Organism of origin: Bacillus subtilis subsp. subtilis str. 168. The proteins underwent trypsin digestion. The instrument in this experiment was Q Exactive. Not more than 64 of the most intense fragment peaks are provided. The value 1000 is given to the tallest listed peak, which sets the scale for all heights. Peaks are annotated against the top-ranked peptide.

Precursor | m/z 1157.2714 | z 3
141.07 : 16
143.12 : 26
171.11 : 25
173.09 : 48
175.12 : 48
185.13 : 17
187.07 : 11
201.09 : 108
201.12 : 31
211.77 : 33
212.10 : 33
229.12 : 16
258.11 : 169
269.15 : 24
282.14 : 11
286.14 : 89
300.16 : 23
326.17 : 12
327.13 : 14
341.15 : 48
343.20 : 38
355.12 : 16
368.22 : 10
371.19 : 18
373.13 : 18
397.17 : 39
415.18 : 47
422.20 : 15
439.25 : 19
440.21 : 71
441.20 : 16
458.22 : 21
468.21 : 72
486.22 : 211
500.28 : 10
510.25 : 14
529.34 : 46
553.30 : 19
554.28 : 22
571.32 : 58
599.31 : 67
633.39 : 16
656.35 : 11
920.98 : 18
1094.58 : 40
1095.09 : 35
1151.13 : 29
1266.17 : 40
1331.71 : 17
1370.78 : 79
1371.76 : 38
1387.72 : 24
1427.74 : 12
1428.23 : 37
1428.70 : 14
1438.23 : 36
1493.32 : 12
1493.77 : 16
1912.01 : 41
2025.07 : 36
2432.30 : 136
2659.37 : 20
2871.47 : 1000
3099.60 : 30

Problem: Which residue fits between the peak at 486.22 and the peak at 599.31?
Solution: Measured gap 113.09 versus residue mass 113.08: a match to leucine or isoleucine (L/I).

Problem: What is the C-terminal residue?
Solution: R, arginine.

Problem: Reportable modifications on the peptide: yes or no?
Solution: No reportable modification.

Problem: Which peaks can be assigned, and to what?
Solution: 175.12 y1 +R | 529.34 y5 | 1370.78 y12 | 1912.01 y17 | 2025.07 y18 +I | 1094.58 y19++ +Y | 1151.13 y20++ +L | 2432.30 y21 +M | 1266.17 y22++ +V | 1387.72 y24++ +NE | 2871.47 y25 +P | 3099.60 y27 +DI | 201.09 b2 +AE | 258.11 b3 +G | 371.19 b4 +L | 486.22 b5 +D | 599.31 b6 +I | 1427.74 y25-NH3++ | 468.21 b5-H2O | 173.09 a2 | 343.20 a4 | 458.22 a5 | 143.12 int GL-CO | 171.11 int GL | 185.13 int IA | 187.07 int EG | 201.12 int LD-CO | 212.10 int PN | 229.12 int LD | 282.14 int EGL-H2O | 286.14 int GLD | 300.16 int EGL | 326.17 int DIP | 341.15 int PNE | 415.18 int EGLD | 439.25 int LDIP | 440.21 int DIPN | 1428.23 y25-NH3++ isotope

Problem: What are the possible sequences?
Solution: AEGLDIPNEVMLYIANQIDSNIRELEGALIR
Estimated probability: 99%

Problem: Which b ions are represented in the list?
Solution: b2, b3, b4, b5 and b6.

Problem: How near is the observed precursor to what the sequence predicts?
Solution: The m/z calculates to 1157.2714, so the error is 0.0 ppm.

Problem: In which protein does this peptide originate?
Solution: Chromosomal replication initiator protein DnaA (dnaA, P05648), residues 291 to 321.